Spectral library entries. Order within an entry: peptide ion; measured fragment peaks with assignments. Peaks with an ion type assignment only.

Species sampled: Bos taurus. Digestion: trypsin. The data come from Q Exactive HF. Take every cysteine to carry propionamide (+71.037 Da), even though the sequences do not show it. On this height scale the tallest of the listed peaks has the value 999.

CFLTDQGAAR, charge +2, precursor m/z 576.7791
84.05	118	Q-NH3 immonium
86.10	323	L/I immonium
120.08	133	F immonium
147.06	329	a1+
175.12	248	y1+
294.13	999	a2+
322.12	471	b2+
374.21	119	y4+
435.20	226	b3+
502.27	379	y5+
617.29	153	y6+
718.35	553	y7+
831.43	739	y8+
Confidence: very strong, 99%